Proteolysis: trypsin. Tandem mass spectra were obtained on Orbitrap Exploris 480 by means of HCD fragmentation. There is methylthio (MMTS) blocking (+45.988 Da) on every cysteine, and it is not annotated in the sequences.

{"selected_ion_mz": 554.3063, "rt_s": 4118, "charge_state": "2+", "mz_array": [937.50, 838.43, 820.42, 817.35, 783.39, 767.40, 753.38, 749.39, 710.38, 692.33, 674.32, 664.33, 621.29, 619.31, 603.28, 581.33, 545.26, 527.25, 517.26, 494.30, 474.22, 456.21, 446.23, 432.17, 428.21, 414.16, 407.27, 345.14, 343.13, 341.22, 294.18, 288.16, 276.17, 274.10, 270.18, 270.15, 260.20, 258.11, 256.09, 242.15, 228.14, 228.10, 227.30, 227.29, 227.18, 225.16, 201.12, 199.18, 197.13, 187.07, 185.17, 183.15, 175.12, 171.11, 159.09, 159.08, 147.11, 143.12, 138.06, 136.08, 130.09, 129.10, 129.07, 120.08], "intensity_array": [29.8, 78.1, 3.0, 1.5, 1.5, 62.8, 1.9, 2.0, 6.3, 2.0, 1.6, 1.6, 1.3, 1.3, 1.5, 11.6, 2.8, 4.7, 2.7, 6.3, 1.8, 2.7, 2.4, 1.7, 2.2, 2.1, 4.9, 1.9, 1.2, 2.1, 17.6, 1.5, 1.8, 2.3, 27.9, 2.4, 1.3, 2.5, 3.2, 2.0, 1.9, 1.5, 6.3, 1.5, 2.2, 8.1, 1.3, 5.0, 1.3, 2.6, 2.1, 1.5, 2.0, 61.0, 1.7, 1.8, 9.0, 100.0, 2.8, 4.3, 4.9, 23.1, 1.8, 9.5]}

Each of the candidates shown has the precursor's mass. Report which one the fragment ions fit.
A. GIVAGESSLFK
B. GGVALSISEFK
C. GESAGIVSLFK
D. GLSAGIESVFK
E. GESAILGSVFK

Answer: A (GIVAGESSLFK). b and y ion matches: 12 for A, 3 for B, 7 for C, 4 for D and 5 for E.

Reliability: 99%
Fragment assignments:
y_1 147.11
y_2 294.18
y_3 407.27
y_4 494.30
y_5 581.33
y_6 710.38
y_7 767.40
y_8 838.43
y_9 937.50
b_2 171.11
b_3 270.18
b_4 341.22
y_1-H2O 129.10
y_1-NH3 130.09
y_2-H2O 276.17
y_7-H2O 749.39
y_8-H2O 820.42
a_2 143.12
internal AG 129.07
internal GE-CO 159.08
internal GE 187.07
internal SL 201.12
internal VAG 228.14
internal GES-H2O 256.09
internal AGE 258.11
internal SSL-H2O 270.15
internal GES 274.10
internal SSL 288.16
internal AGES 345.14
imm F 120.08